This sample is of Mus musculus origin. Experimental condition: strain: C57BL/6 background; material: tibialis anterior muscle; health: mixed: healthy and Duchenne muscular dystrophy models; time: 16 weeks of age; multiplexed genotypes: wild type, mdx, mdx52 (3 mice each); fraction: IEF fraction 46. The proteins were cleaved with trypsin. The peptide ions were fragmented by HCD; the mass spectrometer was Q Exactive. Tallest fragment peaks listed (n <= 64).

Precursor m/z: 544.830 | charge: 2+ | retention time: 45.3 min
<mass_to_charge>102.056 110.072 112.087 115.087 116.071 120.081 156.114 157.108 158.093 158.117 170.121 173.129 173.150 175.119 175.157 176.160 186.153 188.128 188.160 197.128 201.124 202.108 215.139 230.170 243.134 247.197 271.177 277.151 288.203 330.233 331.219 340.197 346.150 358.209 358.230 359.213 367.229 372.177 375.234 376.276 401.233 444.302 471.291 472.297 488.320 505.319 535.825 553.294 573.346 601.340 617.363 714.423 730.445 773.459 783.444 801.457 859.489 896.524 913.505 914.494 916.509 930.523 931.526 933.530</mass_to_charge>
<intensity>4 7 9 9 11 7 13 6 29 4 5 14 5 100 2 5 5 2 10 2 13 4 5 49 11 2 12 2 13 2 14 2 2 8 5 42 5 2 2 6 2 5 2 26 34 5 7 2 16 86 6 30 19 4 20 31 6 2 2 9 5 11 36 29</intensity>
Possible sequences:
1. [+229.1629]-ELEISLR: very strong
Mods: a TMT 6/10/11-plex tag on the N-terminus; Molecular formula: C45[13C]4H86N11[15N]O15; Theoretical neutral mass: 1087.6440 Da; Bond coverage: 6 of 6; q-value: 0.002; Order not shown by the fragments: none
Peak annotations: 102.056 imm(E) | 112.087 imm(R-NH3) | 157.108 y_1-H2O | 158.093 y_1-NH3 | 173.129 int(IS-CO) | 175.119 y_1 | 201.124 int(IS) | 215.139 int(LE-CO) | 230.170 tag ion | 243.134 int(LE) | 271.177 y_2-NH3 | 288.203 y_2 | 331.219 a_1 | 358.209 y_3-NH3 | 359.213 b_1 | 375.234 y_3 | 444.302 a_2 | 471.291 y_4-NH3 | 472.297 b_2 | 488.320 y_4 | 535.825 prec-H2O²⁺ | 573.346 a_3 | 601.340 b_3 | 617.363 y_5 | 714.423 b_4 | 730.445 y_6 | 773.459 a_5 | 783.444 b_5-H2O | 801.457 b_5 | 896.524 b_6-H2O